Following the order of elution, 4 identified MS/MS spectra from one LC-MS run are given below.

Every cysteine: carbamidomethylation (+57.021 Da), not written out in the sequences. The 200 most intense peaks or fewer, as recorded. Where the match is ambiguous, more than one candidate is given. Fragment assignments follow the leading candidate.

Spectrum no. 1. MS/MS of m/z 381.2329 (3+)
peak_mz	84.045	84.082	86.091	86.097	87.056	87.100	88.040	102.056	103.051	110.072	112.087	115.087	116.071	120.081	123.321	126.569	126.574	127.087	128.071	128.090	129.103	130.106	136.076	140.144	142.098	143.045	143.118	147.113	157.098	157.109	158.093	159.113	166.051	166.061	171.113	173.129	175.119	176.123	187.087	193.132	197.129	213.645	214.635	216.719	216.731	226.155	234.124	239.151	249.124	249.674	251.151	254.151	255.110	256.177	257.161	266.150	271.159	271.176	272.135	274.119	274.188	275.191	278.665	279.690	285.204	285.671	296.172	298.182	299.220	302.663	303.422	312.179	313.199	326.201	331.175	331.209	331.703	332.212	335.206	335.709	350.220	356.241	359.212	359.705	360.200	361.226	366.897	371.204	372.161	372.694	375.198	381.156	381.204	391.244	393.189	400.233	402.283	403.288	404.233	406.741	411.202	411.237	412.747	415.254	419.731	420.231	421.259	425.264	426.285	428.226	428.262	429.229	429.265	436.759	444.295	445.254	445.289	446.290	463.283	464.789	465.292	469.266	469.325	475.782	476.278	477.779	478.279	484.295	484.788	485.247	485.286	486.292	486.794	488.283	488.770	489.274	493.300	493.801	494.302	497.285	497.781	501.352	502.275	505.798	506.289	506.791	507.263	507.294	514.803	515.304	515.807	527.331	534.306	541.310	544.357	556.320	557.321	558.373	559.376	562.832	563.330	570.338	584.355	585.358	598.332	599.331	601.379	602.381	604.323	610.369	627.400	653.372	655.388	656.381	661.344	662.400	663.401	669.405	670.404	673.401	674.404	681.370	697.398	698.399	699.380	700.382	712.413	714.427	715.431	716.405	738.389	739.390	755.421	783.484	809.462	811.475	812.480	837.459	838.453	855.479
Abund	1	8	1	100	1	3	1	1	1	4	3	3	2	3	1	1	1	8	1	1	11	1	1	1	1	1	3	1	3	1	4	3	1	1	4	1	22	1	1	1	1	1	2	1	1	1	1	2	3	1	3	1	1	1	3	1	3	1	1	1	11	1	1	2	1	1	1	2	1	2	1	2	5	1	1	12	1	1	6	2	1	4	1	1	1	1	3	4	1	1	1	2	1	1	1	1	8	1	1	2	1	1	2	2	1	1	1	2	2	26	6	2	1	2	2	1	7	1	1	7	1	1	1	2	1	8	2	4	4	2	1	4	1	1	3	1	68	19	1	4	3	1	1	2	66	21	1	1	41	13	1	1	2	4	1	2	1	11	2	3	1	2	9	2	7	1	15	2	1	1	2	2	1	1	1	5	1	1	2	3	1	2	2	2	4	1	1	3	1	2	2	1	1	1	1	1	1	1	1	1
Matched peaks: [(175.119, "y1"), (274.188, "y2"), (445.289, "y3"), (544.357, "y4"), (601.379, "y5"), (716.405, "y6"), (436.759, "y7²⁺"), (486.292, "y8²⁺"), (514.803, "y9²⁺"), (171.113, "b2"), (426.285, "b4"), (213.645, "b4²⁺"), (541.310, "b5"), (271.159, "b5²⁺"), (598.332, "b6"), (697.398, "b7"), (157.109, "y1-H2O"), (158.093, "y1-NH3"), (256.177, "y2-H2O"), (257.161, "y2-NH3"), (428.262, "y3-NH3"), (214.635, "y3-NH3²⁺"), (527.331, "y4-NH3"), (584.355, "y5-NH3"), (699.380, "y6-NH3"), (855.479, "y7-NH3"), (477.779, "y8-NH3²⁺"), (505.798, "y9-H2O²⁺"), (506.289, "y9-NH3²⁺"), (143.118, "a2"), (570.338, "a6"), (669.405, "a7"), (129.103, "int GV-CO"), (157.098, "int GV"), (271.176, "int VK(carb)"), (272.135, "int RD"), (313.199, "int GVR"), (371.204, "int VRD"), (428.226, "int GVRD"), (86.097, "immonium L/I"), (88.040, "immonium D"), (112.087, "immonium R-NH3"), (87.100, "immonium L/I 13C"), (130.106, "int GV-CO 13C"), (176.123, "y1 13C"), (275.191, "y2 13C"), (429.229, "int GVRD 13C"), (429.265, "y3-NH3 13C"), (446.290, "y3 13C"), (478.279, "y8-NH3²⁺ 13C"), (486.794, "y8²⁺ 13C"), (506.791, "y9-NH3²⁺ 13C"), (507.294, "y9-NH3²⁺ 13C2"), (515.304, "y9²⁺ 13C"), (515.807, "y9²⁺ 13C2"), (585.358, "y5-NH3 13C"), (599.331, "b6 13C"), (602.381, "y5 13C"), (698.399, "b7 13C"), (700.382, "y6-NH3 13C")]
Hits: {"LGVRDGVK(carb)VR": "90%"}
Mass error: +3.6 ppm | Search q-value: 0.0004

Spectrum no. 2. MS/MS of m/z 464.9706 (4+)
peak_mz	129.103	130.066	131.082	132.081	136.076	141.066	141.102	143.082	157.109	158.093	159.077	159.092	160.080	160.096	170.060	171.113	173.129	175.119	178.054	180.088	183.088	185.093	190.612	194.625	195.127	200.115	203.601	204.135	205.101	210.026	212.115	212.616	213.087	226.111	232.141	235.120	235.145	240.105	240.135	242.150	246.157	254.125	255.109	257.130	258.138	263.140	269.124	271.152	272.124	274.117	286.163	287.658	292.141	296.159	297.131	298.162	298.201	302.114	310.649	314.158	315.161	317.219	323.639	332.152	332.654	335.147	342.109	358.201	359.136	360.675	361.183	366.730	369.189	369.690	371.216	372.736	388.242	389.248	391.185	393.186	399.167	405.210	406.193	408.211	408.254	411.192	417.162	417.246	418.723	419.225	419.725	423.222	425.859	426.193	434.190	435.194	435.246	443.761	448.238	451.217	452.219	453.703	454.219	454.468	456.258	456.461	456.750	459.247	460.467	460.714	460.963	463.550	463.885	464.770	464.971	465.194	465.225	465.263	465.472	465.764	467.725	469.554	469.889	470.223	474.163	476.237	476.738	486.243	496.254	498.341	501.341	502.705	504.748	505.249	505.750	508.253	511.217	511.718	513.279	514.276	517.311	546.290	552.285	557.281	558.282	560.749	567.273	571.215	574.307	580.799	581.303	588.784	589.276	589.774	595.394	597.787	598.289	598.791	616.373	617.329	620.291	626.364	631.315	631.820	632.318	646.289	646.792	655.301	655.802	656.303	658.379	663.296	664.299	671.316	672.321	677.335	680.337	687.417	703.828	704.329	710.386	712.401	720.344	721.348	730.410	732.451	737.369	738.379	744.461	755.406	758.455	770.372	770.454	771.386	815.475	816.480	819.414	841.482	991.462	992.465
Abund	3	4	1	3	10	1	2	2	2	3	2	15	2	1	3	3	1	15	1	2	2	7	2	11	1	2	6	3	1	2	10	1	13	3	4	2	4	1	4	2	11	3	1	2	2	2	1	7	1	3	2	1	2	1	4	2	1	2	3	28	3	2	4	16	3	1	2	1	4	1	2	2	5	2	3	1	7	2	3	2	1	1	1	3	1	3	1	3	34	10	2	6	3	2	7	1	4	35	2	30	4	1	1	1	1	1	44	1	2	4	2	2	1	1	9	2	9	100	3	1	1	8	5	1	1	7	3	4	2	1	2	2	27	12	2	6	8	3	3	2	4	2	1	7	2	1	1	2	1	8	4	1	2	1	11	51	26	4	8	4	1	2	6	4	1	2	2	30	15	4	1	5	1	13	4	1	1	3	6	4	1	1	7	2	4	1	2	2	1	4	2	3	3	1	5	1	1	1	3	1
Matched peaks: [(175.119, "y1"), (232.141, "y2"), (388.242, "y3"), (194.625, "y3²⁺"), (574.307, "y5"), (287.658, "y5²⁺"), (737.369, "y6"), (369.189, "y6²⁺"), (418.723, "y7²⁺"), (476.237, "y8²⁺"), (504.748, "y9²⁺"), (597.787, "y10²⁺"), (655.301, "y11²⁺"), (703.828, "y12²⁺"), (469.554, "y12³⁺"), (567.273, "y14³⁺"), (314.158, "b2"), (451.217, "b3"), (226.111, "b3²⁺"), (663.296, "b5"), (332.152, "b5²⁺"), (453.703, "b7²⁺"), (511.217, "b8²⁺"), (560.749, "b9²⁺"), (157.109, "y1-H2O"), (158.093, "y1-NH3"), (371.216, "y3-NH3"), (486.243, "y4-NH3"), (557.281, "y5-NH3"), (720.344, "y6-NH3"), (360.675, "y6-NH3²⁺"), (819.414, "y7-NH3"), (467.725, "y8-NH3²⁺"), (991.462, "y9-NH3"), (588.784, "y10-H2O²⁺"), (589.276, "y10-NH3²⁺"), (646.792, "y11-NH3²⁺"), (297.131, "b2-NH3"), (434.190, "b3-NH3"), (323.639, "b5-NH3²⁺"), (502.705, "b8-NH3²⁺"), (286.163, "a2"), (423.222, "a3"), (460.467, "precursor-H2O⁴⁺"), (460.714, "precursor-NH3⁴⁺"), (464.971, "precursor⁴⁺"), (185.093, "int PD-CO"), (213.087, "int PD"), (235.120, "int HP"), (235.145, "int VY-CO"), (263.140, "int VY"), (272.124, "int GDV"), (274.117, "int DW-CO"), (302.114, "int DW"), (359.136, "int DWG"), (399.167, "int PDW"), (474.163, "int DWGD"), (571.215, "int PDWGD"), (136.076, "immonium Y"), (159.092, "immonium W"), (160.096, "immonium W 13C"), (195.127, "y3²⁺ 13C"), (315.161, "b2 13C"), (332.654, "b5²⁺ 13C"), (369.690, "y6²⁺ 13C"), (389.248, "y3 13C"), (419.225, "y7²⁺ 13C"), (419.725, "y7²⁺ 13C2"), (435.194, "b3-NH3 13C"), (452.219, "b3 13C"), (460.963, "precursor-NH3⁴⁺ 13C"), (465.225, "precursor⁴⁺ 13C"), (465.472, "precursor⁴⁺ 13C2"), (469.889, "y12³⁺ 13C"), (470.223, "y12³⁺ 13C2"), (476.738, "y8²⁺ 13C"), (505.249, "y9²⁺ 13C"), (505.750, "y9²⁺ 13C2"), (511.718, "b8²⁺ 13C"), (558.282, "y5-NH3 13C"), (589.774, "y10-NH3²⁺ 13C"), (598.289, "y10²⁺ 13C"), (598.791, "y10²⁺ 13C2"), (655.802, "y11²⁺ 13C"), (656.303, "y11²⁺ 13C2"), (664.299, "b5 13C"), (704.329, "y12²⁺ 13C"), (721.348, "y6-NH3 13C"), (992.465, "y9-NH3 13C")]
Hits: {"(carb)-NRHPDWGDVYADRGR": "85%"}
Mass error: +3.8 ppm | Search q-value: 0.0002

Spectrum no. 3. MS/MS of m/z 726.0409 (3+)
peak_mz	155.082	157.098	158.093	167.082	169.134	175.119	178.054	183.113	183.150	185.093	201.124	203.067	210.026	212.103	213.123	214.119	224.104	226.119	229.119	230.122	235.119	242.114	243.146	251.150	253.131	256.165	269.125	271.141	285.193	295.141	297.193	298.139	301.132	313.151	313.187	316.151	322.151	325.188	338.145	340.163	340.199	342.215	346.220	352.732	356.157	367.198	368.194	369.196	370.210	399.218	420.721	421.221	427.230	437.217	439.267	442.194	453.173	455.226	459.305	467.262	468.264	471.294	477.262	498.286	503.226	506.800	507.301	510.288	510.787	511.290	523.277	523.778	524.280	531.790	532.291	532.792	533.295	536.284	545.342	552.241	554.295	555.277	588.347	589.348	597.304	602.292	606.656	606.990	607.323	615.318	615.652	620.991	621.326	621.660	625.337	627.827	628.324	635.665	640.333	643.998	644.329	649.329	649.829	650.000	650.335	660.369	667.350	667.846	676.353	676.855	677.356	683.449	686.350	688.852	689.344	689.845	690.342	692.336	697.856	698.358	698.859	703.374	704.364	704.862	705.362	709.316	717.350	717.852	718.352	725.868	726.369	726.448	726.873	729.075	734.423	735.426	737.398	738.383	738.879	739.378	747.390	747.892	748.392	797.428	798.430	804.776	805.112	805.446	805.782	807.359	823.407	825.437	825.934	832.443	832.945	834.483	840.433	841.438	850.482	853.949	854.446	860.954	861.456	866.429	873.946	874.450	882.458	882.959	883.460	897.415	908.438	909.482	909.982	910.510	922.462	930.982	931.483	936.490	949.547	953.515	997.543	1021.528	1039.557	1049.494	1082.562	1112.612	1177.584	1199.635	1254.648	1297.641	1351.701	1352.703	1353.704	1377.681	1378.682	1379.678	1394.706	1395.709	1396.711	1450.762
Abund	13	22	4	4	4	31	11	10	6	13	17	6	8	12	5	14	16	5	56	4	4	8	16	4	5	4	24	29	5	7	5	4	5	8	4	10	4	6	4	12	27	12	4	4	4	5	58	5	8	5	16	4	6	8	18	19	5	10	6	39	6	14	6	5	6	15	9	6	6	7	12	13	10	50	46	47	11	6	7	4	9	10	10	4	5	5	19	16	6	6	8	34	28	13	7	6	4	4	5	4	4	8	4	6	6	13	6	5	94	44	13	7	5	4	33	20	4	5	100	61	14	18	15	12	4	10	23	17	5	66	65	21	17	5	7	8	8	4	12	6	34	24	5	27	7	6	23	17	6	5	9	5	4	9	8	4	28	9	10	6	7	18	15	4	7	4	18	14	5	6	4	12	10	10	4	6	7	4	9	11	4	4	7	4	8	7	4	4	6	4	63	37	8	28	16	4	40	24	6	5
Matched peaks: [(175.119, "y1"), (346.220, "y2"), (459.305, "y3"), (588.347, "y4"), (703.374, "y5"), (840.433, "y6"), (420.721, "y6²⁺"), (953.515, "y7"), (477.262, "y7²⁺"), (1082.562, "y8"), (1297.641, "y10"), (649.329, "y10²⁺"), (1394.706, "y11"), (697.856, "y11²⁺"), (747.390, "y12²⁺"), (825.437, "y14²⁺"), (853.949, "y15²⁺"), (882.458, "y16²⁺"), (930.982, "y17²⁺"), (620.991, "y17³⁺"), (650.000, "y18³⁺"), (229.119, "b2"), (316.151, "b3"), (158.093, "y1-NH3"), (686.350, "y5-NH3"), (823.407, "y6-NH3"), (936.490, "y7-NH3"), (597.304, "y9-NH3²⁺"), (1377.681, "y11-NH3"), (688.852, "y11-H2O²⁺"), (689.344, "y11-NH3²⁺"), (738.383, "y12-H2O²⁺"), (738.879, "y12-NH3²⁺"), (873.946, "y16-NH3²⁺"), (922.462, "y17-NH3²⁺"), (298.139, "b3-H2O"), (201.124, "a2"), (212.103, "int PGG"), (214.119, "int GGV"), (224.104, "int SPG-H2O"), (242.114, "int SPG"), (256.165, "int GVV"), (269.125, "int PGGG"), (271.141, "int GGGV"), (295.141, "int PSQ-H2O"), (313.151, "int PSQ"), (313.187, "int GGVV"), (368.194, "int PGGGV"), (442.194, "int PSQE"), (467.262, "int PGGGVV"), (555.277, "int PSQEI"), (692.336, "int PSQEIH"), (230.122, "b2 13C"), (369.196, "int PGGGV 13C"), (421.221, "y6²⁺ 13C"), (468.264, "int PGGGVV 13C"), (589.348, "y4 13C"), (621.326, "y17³⁺ 13C"), (621.660, "y17³⁺ 13C2"), (649.829, "y10²⁺ 13C"), (650.335, "y18³⁺ 13C"), (689.845, "y11-NH3²⁺ 13C"), (690.342, "y11-NH3²⁺ 13C2"), (698.358, "y11²⁺ 13C"), (698.859, "y11²⁺ 13C2"), (739.378, "y12-NH3²⁺ 13C"), (747.892, "y12²⁺ 13C"), (748.392, "y12²⁺ 13C2"), (825.934, "y14²⁺ 13C"), (841.438, "y6 13C"), (854.446, "y15²⁺ 13C"), (874.450, "y16-NH3²⁺ 13C"), (882.959, "y16²⁺ 13C"), (883.460, "y16²⁺ 13C2"), (931.483, "y17²⁺ 13C"), (1378.682, "y11-NH3 13C"), (1379.678, "y11-NH3 13C2"), (1395.709, "y11 13C"), (1396.711, "y11 13C2")]
Hits: {"IDSPGGGVVPSQEIHDEIK(carb)R": "85%"}
Mass error: +4.1 ppm | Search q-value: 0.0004

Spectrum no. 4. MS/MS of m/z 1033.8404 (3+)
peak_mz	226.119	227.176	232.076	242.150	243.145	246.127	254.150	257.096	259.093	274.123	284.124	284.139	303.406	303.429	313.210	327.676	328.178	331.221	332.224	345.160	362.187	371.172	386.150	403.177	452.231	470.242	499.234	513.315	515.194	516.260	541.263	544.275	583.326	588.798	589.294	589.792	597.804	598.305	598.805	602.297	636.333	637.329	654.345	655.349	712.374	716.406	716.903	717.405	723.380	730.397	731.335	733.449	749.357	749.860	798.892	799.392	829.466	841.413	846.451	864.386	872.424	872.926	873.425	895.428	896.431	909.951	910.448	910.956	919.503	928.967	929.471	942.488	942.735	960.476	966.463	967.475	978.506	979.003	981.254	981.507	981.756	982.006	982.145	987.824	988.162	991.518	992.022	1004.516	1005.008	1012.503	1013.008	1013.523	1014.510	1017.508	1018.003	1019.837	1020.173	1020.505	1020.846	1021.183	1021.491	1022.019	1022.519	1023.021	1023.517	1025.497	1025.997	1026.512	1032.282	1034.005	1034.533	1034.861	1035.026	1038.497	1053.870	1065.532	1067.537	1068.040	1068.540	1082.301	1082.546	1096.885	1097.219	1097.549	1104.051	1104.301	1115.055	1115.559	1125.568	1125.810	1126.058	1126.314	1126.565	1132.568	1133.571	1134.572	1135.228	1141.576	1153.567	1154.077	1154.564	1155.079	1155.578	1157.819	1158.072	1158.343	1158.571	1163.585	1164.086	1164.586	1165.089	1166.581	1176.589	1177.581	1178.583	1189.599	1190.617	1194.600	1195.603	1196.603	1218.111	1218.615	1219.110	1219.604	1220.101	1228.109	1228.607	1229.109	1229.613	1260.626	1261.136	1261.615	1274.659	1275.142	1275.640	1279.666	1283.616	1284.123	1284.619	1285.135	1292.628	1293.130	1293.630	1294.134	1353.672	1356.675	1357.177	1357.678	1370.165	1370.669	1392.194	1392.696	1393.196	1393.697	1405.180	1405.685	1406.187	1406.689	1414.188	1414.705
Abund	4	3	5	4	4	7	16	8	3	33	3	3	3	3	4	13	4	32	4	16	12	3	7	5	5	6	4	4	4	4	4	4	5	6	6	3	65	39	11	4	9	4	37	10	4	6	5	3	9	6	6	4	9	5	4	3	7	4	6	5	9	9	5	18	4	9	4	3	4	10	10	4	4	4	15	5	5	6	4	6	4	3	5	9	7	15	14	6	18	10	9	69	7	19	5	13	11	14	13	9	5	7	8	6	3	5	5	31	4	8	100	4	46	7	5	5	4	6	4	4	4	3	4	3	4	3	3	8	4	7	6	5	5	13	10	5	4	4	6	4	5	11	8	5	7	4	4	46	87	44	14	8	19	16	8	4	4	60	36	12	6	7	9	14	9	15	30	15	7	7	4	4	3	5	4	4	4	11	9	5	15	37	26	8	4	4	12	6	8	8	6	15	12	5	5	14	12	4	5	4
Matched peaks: [(331.221, "y2"), (654.345, "y5"), (327.676, "y5²⁺"), (1194.600, "y10"), (597.804, "y10²⁺"), (749.357, "y13²⁺"), (798.892, "y14²⁺"), (872.424, "y15²⁺"), (928.967, "y16²⁺"), (978.506, "y17²⁺"), (1022.019, "y18²⁺"), (1115.055, "y19²⁺"), (1163.585, "y20²⁺"), (1228.109, "y21²⁺"), (1292.628, "y22²⁺"), (274.123, "b2"), (345.160, "b3"), (516.260, "b4"), (1356.675, "b11"), (1115.559, "b19²⁺"), (313.210, "y2-H2O"), (636.333, "y5-H2O"), (1176.589, "y10-H2O"), (588.798, "y10-H2O²⁺"), (1155.079, "y20-NH3²⁺"), (1284.123, "y22-NH3²⁺"), (1405.180, "y24-NH3²⁺"), (499.234, "b4-NH3"), (246.127, "a2"), (232.076, "int CA"), (243.145, "int AK(carb)"), (259.093, "int EE"), (284.139, "int PW"), (371.172, "int PWS"), (403.177, "int CAK(carb)"), (470.242, "int PWSV"), (541.263, "int PNLTD"), (583.326, "int PWSVI"), (730.397, "int PWSVIF"), (328.178, "y5²⁺ 13C"), (332.224, "y2 13C"), (598.305, "y10²⁺ 13C"), (598.805, "y10²⁺ 13C2"), (655.349, "y5 13C"), (749.860, "y13²⁺ 13C"), (799.392, "y14²⁺ 13C"), (872.926, "y15²⁺ 13C"), (873.425, "y15²⁺ 13C2"), (929.471, "y16²⁺ 13C"), (979.003, "y17²⁺ 13C"), (1022.519, "y18²⁺ 13C"), (1023.021, "y18²⁺ 13C2"), (1023.517, "y18²⁺ 13C3"), (1155.578, "y20-NH3²⁺ 13C"), (1164.086, "y20²⁺ 13C"), (1164.586, "y20²⁺ 13C2"), (1165.089, "y20²⁺ 13C3"), (1195.603, "y10 13C"), (1196.603, "y10 13C2"), (1228.607, "y21²⁺ 13C"), (1229.109, "y21²⁺ 13C2"), (1229.613, "y21²⁺ 13C3"), (1284.619, "y22-NH3²⁺ 13C"), (1293.130, "y22²⁺ 13C"), (1293.630, "y22²⁺ 13C2"), (1294.134, "y22²⁺ 13C3"), (1357.678, "b11 13C"), (1405.685, "y24-NH3²⁺ 13C"), (1406.187, "y24-NH3²⁺ 13C2"), (1406.689, "y24-NH3²⁺ 13C3")]
Hits: {"LCAK(carb)EEPWSVIFVSTDPNLTDHADRR": "90%"}
Mass error: +3.7 ppm

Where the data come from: Species of origin: Candidatus Nitrospira inopinata. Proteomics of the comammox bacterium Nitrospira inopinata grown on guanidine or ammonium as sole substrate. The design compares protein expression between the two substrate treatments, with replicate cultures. The digestion used trypsin. Fragmentation by HCD; spectra measured on Q Exactive HF.